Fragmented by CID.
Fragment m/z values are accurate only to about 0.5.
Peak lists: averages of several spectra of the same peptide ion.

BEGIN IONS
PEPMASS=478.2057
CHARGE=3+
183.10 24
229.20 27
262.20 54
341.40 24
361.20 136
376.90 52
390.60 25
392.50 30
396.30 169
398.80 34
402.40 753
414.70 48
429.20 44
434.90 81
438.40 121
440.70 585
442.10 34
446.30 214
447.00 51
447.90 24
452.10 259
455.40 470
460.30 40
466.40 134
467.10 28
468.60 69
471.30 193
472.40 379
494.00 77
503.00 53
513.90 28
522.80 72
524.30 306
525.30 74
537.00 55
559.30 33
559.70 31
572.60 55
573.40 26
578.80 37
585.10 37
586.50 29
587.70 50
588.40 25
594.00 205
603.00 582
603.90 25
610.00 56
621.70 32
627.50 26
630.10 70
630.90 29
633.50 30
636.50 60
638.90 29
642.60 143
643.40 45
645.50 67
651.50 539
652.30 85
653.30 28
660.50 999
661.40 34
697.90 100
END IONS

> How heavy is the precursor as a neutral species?
Applying (m/z − 1.00728) × 3 yields 1431.595 Da.

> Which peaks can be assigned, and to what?
660.50 = y9^2+, 455.40 = b7^2+, 472.40 = p-H2O^3+, 524.30 = y3, 446.30 = b7-H2O^2+, 594.00 = b4, 361.20 = y2, 525.30 = y3 isotope

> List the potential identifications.
IM[+15.9949]WM[+15.9949]AEDYWR
Confidence: 95%
Close rivals: -

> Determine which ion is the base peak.
Ion: y9^2+. m/z: 660.50. Corresponds to the last 9 residues (MWMAEDYWR), charge 2+.

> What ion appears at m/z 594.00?
Ion b4 is the peak at m/z 594.00: the first 4 residues (IMWM), charge 1+.

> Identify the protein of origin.
Sulfide:quinone oxidoreductase, mitochondrial (hmt2, O94284), residues 211 to 220.

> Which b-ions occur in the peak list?
b4 and b7.